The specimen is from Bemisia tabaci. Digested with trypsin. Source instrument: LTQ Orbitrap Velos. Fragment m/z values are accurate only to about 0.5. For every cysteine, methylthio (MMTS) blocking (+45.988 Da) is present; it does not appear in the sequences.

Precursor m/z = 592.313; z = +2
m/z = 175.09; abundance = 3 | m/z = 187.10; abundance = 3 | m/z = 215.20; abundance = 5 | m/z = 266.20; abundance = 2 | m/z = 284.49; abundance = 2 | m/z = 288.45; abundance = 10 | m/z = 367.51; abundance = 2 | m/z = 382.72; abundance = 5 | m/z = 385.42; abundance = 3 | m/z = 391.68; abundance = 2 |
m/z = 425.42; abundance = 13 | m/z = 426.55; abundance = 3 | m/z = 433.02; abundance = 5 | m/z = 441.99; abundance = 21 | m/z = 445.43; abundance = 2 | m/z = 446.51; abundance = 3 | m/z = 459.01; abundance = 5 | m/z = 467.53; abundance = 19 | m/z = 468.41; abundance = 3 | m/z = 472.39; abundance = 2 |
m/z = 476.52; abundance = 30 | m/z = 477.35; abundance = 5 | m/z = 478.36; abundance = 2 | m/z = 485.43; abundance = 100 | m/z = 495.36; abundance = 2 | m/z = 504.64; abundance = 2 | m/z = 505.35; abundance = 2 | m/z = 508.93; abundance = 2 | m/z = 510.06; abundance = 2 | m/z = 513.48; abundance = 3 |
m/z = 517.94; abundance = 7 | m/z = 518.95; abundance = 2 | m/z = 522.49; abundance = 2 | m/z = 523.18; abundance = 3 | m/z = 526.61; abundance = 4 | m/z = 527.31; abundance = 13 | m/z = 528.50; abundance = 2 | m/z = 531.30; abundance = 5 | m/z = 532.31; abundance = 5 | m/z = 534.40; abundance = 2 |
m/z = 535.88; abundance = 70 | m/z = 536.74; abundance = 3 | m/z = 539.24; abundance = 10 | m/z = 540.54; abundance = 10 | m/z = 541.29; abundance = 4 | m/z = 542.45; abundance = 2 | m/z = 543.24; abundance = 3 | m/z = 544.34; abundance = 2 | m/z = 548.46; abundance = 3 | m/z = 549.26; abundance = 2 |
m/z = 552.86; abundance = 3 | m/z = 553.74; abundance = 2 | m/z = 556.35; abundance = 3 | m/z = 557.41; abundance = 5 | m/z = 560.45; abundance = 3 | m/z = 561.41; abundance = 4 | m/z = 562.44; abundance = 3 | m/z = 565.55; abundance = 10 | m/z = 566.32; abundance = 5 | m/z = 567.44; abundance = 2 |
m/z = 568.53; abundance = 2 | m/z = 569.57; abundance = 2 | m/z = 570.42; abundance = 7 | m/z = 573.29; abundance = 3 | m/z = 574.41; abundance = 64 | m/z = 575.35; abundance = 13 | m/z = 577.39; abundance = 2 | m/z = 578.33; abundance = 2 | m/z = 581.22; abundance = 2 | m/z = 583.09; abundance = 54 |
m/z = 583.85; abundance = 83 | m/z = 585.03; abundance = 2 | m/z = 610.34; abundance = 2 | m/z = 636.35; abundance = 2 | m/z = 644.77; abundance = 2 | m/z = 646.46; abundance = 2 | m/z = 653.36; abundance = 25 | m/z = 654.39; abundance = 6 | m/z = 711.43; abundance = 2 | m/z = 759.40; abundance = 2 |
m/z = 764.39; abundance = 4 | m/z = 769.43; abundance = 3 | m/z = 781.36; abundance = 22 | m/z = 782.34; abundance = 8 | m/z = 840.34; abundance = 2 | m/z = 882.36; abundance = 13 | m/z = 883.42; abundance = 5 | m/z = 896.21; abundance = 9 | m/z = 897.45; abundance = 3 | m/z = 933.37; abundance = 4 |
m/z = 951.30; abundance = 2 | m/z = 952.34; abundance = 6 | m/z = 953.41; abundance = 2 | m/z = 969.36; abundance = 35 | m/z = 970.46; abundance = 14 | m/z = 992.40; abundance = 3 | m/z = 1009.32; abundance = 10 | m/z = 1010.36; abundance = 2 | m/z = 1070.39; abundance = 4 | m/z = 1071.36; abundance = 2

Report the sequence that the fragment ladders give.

The precursor is at m/z 592.313, its charge is 2+, and its neutral mass is 1182.611 Da.

In the y series, reading runs from the C-terminus and begins at water plus a proton (19.018):
y1 175.09: +156.07 = R
y3 425.42: +250.33 = a mass that would fit C(+45.99) + T, or H + L/I, or S + Y
y4 539.24: +113.82 = N
y5 653.36: +114.12 = N
y6 781.36: +128.00 = K/Q
y7 882.36: +101.00 = T
y8 969.36: +87.00 = S
y9 1070.39: +101.03 = T
From the final y ion to the whole peptide (MH+): 113.23 = L/I

b series (read from the N-terminus; start 1.007, a proton):
b2 215.20: +214.19 = a mass that would fit D + V, or L/I + T
b? 531.30: +316.10 = a stretch that the mass alone does not identify
b? 896.21: +364.91 = a stretch that the mass alone does not identify
b? 1009.32: +113.11 = L/I
MH+ less water exceeds the last b ion by 156.29, corresponding to R

b 896.21 plus y 425.42 differs from the neutral mass plus two protons by 137.00 = H

The matched sequence, ITSTQNNHLR, has a theoretical mass of 1182.611 Da. These steps cannot tell L from I or K from Q.

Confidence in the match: 0.99
Explained peaks: y1 at 175.09, a2 at 187.10, b2 at 215.20, y3 at 425.42, y3 M+1 at 426.55, y7^2 at 441.99, y8^2 at 485.43, b5 at 531.30, y9^2 at 535.88, y4 at 539.24, prec-H2O^2 at 583.09, y5 at 653.36, y5 M+1 at 654.39, y6-NH3 at 764.39, y6 at 781.36, y6 M+1 at 782.34, y7 at 882.36, y7 M+1 at 883.42, b8 at 896.21, y8-NH3 at 952.34, y8-NH3 M+1 at 953.41, y8 at 969.36, y8 M+1 at 970.46, b9-NH3 at 992.40, b9 at 1009.32, b9 M+1 at 1010.36, y9 at 1070.39, y9 M+1 at 1071.36